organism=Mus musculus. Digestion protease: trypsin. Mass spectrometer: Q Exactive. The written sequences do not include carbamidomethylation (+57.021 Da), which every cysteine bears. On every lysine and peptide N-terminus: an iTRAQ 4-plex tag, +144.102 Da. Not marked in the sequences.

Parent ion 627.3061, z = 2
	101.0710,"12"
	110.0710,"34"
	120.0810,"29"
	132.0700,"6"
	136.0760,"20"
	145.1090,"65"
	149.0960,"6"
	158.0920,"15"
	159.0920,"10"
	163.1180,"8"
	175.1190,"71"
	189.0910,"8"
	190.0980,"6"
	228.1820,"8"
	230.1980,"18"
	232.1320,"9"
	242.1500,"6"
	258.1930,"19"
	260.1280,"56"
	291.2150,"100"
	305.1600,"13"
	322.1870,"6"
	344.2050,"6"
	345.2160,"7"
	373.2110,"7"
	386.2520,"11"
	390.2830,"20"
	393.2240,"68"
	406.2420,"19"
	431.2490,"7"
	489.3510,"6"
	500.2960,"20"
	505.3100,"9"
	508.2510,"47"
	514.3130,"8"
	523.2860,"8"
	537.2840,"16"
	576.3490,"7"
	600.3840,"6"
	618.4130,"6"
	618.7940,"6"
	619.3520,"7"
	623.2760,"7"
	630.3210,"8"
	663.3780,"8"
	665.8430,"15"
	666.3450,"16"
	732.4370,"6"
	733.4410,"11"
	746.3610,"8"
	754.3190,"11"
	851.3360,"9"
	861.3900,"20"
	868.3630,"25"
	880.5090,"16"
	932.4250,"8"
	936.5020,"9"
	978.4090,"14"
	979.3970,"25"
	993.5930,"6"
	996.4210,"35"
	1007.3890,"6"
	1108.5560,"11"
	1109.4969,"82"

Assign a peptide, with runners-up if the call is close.
LQNMDDAFR [confident, 99%]

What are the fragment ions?
101.0710: Q immonium | 120.0810: F immonium | 145.1090: whole tag | 158.0920: y1-NH3+ | 175.1190: y1+ | 230.1980: a1+ | 258.1930: b1+ | 305.1600: y2-NH3+ | 322.1870: y2+ | 386.2520: b2+ | 393.2240: y3+ | 500.2960: b3+ | 508.2510: y4+ | 618.7940: precursor-NH3++ | 623.2760: y5+ | 746.3610: b5+ | 754.3190: y6+ | 851.3360: y7-NH3+ | 861.3900: b6+ | 868.3630: y7+ | 932.4250: b7+ | 978.4090: y8-H2O+ | 979.3970: y8-NH3+ | 996.4210: y8+